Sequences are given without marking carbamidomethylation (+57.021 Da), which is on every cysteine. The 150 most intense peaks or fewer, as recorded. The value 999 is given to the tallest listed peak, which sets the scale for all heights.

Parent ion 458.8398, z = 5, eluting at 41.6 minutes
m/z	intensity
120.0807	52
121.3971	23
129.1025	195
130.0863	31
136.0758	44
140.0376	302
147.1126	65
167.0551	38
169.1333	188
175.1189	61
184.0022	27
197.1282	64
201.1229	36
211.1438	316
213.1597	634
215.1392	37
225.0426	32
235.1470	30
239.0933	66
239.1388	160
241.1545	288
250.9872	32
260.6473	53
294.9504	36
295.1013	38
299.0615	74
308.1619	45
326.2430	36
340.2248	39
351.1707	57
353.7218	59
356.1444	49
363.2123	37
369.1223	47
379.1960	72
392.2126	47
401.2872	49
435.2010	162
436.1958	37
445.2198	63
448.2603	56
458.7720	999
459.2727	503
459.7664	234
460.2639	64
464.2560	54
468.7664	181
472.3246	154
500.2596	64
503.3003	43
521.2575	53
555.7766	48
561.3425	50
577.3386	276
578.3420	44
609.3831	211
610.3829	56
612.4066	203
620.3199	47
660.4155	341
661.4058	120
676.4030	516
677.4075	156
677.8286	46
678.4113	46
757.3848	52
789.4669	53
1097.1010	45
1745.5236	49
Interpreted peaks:
147.1126 y1
392.2126 y4
521.2575 y5
620.3199 y6
757.3848 y7
379.1960 y7++
500.2596 y9++
677.8286 y12++
435.2010 b3
789.4669 b6
468.7664 b7++
129.1025 y1-H2O
130.0863 y1-NH3
555.7766 y10-H2O++
120.0807 immonium F
136.0758 immonium Y
Potential peptides:
1. YRDILKFPEELEHVESASK, 0.99
Chemical formula: C103H160N26O33
Precursor error: -0.7 ppm
Explained intensity: 14%
Bonds covered: 9 of 18
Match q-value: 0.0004
Protein's organism: Homo sapiens
Observed mass: 2289.163 Da
Residues whose order the peaks leave open: Y1-D3, I4-K6, P8-E10, L11-E12, S16-S18

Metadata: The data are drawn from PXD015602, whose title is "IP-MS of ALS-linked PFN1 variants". The origin of the sample is Homo sapiens. Proteins were subjected to digestion with trypsin. Measured on Q Exactive (HCD).